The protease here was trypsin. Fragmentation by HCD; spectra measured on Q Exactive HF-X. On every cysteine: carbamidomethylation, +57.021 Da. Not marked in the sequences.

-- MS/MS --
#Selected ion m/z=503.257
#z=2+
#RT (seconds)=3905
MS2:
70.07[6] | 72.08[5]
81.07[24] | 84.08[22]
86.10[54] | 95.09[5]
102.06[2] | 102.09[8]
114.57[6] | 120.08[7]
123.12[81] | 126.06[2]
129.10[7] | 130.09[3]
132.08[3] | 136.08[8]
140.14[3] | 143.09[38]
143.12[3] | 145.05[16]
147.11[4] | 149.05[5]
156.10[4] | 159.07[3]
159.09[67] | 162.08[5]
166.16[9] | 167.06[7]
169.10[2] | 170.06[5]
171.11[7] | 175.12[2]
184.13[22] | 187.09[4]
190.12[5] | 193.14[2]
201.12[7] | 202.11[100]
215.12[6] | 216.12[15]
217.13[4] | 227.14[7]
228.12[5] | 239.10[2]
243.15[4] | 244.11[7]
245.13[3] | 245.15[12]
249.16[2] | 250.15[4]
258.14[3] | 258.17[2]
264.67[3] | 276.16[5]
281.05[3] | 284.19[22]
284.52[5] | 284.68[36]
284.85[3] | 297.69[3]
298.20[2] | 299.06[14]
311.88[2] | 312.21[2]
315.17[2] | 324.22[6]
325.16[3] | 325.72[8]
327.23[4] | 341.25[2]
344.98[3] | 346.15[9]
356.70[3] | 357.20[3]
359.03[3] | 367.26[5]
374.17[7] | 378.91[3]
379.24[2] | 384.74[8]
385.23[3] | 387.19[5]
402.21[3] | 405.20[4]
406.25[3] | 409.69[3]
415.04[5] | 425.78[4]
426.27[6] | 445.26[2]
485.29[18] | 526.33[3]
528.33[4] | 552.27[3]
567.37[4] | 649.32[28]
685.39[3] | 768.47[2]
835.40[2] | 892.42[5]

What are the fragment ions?
147.11	y1
276.16	y2
405.20	y3
552.27	y4
649.32	y5
325.16	y5++
835.40	y6
892.42	y7
171.11	b2
129.10	y1-H2O
130.09	y1-NH3
258.14	y2-H2O
387.19	y3-H2O
409.69	y6-NH3++
143.12	a2
374.17	internal PFE
70.07	imm P
84.08	imm K-NH3
86.10	imm L/I
102.06	imm E
120.08	imm F
159.09	imm W

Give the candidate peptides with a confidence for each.
IGWPFEEK
ID confidence: very strong, 99%

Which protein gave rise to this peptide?
Uncharacterized protein (Esi_0010_0114, D8LC15), residues 109 to 116.

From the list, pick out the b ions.
b2.